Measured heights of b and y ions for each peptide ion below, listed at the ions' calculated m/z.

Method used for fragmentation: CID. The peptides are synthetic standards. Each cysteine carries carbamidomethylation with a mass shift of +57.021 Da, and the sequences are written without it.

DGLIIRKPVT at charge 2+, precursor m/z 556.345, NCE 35
498.83 (100) [y9++] | 713.47 (47) [y6] | 286.14 (45) [b3] | 413.78 (32) [y7++] |
796.50 (31) [b7] | 496.82 (24) [b9++] | 826.55 (21) [y7] | 600.38 (20) [y5] |
399.22 (16) [b4] | 470.32 (13) [y8++] | 316.19 (10) [y3] | 668.41 (10) [b6] |
444.28 (7) [y4] | 357.24 (5) [y6++] | 447.28 (5) [b8++] | 512.31 (5) [b5] |
173.06 (2) [b2] | 992.63 (1) [b9]

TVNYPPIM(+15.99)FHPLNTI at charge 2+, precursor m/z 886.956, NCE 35
1295.68 (100) [y11] | 648.34 (64) [y11++] | 786.90 (28) [y13++] | 478.23 (17) [b4] |
729.88 (16) [y12++] | 988.49 (13) [y8] | 1198.63 (12) [y10] | 315.17 (7) [b3] |
821.41 (7) [b14++] | 785.42 (6) [b7] | 841.46 (6) [y7] | 557.33 (5) [y5] |
1458.74 (5) [y12] | 1216.58 (4) [b10] | 460.28 (3) [y4] | 770.88 (3) [b13++] |
575.28 (2) [b5] | 694.39 (2) [y6] | 932.45 (2) [b8] | 599.82 (1) [y10++] |
657.32 (1) [b11++] | 1079.52 (1) [b9] | 1572.79 (1) [y13]

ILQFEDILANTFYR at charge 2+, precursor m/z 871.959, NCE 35
771.38 (100) [y6] | 972.54 (61) [b8] | 700.34 (58) [y5] | 884.46 (58) [y7] |
586.30 (47) [y4] | 1043.58 (45) [b9] | 859.46 (38) [b7] | 758.88 (35) [y12++] |
1112.57 (33) [y9] | 485.25 (24) [y3] | 1157.62 (23) [b10] | 746.37 (20) [b6] |
1388.68 (20) [y11] | 997.55 (19) [y8] | 1258.67 (15) [b11] | 1241.62 (13) [y10] |
338.18 (12) [y2] | 631.34 (12) [b5] | 815.42 (11) [y13++] | 355.23 (10) [b3] |
1405.74 (6) [b12] | 502.30 (5) [b4] | 1568.80 (5) [b13] | 499.28 (3) [y8++] |
694.85 (3) [y11++] | 442.73 (2) [y7++] | 621.31 (2) [y10++] | 1516.74 (2) [y12]

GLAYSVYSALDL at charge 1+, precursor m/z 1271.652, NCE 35
1140.56 (100) [b11] | 1025.53 (72) [b10] | 912.45 (35) [b9] | 681.35 (19) [y6] |
754.38 (12) [b7] | 841.41 (8) [b8] | 1030.51 (7) [y9] | 867.45 (6) [y8] |
591.31 (5) [b6] | 780.41 (5) [y7] | 1101.55 (4) [y10] | 518.28 (3) [y5] |
360.21 (1) [y3] | 1214.63 (1) [y11]

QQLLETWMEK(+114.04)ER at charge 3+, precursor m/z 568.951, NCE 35
547.26 (100) [y7++] | 612.34 (74) [b5] | 724.86 (63) [y10++] | 675.34 (54) [y4] |
668.32 (43) [y9++] | 806.38 (39) [y5] | 403.69 (32) [y5++] | 496.73 (32) [y6++] |
546.30 (31) [y3] | 304.16 (15) [y2] | 483.29 (10) [b4] | 338.17 (7) [y4++] |
713.38 (6) [b6] | 899.46 (6) [b7] | 175.12 (4) [y1] | 273.65 (4) [y3++] |
992.46 (4) [y6] | 788.89 (3) [y11++] | 257.12 (2) [b2] | 370.21 (1) [b3] |
701.35 (1) [b10++] | 765.87 (1) [b11++] | 1030.50 (1) [b8] | 1093.51 (1) [y7]

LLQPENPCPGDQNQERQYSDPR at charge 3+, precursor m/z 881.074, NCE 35
1143.99 (100) [y19++] | 1185.52 (64) [b20++] | 973.92 (24) [y16++] | 272.17 (15) [y2] |
845.38 (9) [y14++] | 355.23 (6) [b3] | 1030.95 (6) [y17++] | 695.37 (3) [b6] |
710.83 (3) [y11++] | 952.46 (2) [b8] | 1208.02 (2) [y20++] | 581.33 (1) [b5] |
925.40 (1) [y15++] | 1084.49 (1) [b18++] | 1095.47 (1) [y18++] | 1178.55 (1) [y9] |
1420.66 (1) [y11]